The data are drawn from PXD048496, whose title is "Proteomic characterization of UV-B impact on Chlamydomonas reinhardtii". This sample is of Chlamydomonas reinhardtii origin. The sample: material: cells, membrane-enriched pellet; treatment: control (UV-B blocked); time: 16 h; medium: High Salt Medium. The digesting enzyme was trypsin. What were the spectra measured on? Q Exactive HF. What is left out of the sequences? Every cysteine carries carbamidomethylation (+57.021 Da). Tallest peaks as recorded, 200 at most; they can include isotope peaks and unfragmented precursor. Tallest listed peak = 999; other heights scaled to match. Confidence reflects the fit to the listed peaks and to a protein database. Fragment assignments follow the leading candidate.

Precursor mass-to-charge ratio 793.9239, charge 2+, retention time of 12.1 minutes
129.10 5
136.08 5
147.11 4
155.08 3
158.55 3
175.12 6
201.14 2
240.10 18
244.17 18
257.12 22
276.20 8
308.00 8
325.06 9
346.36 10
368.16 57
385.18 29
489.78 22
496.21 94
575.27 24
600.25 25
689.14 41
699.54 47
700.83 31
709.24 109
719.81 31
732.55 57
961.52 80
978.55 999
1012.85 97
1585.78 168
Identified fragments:
- y1, 147.11
- y2, 244.17
- y8, 978.55
- y8²⁺, 489.78
- b2, 240.10
- b3, 368.16
- b4, 496.21
- y1-H2O, 129.10
- y8-NH3, 961.52
- int QQ, 257.12
- int QQQ, 385.18
Interpretation: [Gln->pyro-Glu]-QQQQLPQQRPQPK
How sure: fairly confident
PTMs: cyclisation to pyroglutamate on the N-terminus | Elemental formula: C68H111N23O21 | Theoretical neutral mass: 1585.8325 Da | Explained intensity: 66% | Bonds covered: 6 of 12 | Protein's organism: Chlamydomonas reinhardtii | Neutral mass: 1585.833 Da | Order not shown by the fragments: Q1-Q2, P6-Q11